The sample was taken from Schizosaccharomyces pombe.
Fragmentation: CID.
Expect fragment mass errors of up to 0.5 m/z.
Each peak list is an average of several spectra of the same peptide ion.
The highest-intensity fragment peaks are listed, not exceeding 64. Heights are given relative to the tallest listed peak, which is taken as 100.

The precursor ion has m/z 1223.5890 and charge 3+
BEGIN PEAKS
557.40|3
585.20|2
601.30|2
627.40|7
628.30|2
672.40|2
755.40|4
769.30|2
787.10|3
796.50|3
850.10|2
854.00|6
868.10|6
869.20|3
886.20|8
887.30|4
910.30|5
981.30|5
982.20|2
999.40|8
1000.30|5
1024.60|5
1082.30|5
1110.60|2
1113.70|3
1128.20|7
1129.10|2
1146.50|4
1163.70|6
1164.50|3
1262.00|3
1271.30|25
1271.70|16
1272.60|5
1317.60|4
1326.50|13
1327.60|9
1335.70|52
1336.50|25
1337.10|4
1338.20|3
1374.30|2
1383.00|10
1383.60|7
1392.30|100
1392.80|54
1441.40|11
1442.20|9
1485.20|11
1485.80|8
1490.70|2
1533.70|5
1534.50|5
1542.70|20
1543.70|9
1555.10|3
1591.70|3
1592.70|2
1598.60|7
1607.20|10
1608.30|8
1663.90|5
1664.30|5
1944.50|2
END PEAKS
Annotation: y5 627.40, y6 755.40, y12 1490.70, y13 1591.70, y15^2 910.30, y17^2 1024.60, y21^2 1271.30, y22^2 1335.70, y23^2 1392.30, y24^2 1441.40, y25^2 1485.20, y26^2 1542.70, y27^2 1607.20, y28^2 1663.90, b5 585.20, b7 787.10, b8 886.20, b9 999.40, b10 1128.20, y23-18^2 1383.00, b7-18 769.30, b9-18 981.30, y5+i 628.30, b8+i 887.30, b9-18+i 982.20, b9+i 1000.30, b10+i 1129.10, y13+i 1592.70
What it could be:
- VDQLEDSVIETNYDEVIDTFDDMNLKPELLR - 99%
Formula: C159H250N38O59S; Monoisotopic mass: 3667.7451 Da; Backbone bonds with an ion: 14 of 30; From protein: ATP-dependent RNA helicase eIF4A (tif1, P47943); Taxon: Schizosaccharomyces pombe; Stretches of unproven order: V1-Q3, T11-D14, E15-V16, I17-D18, F20-L25, P27-R31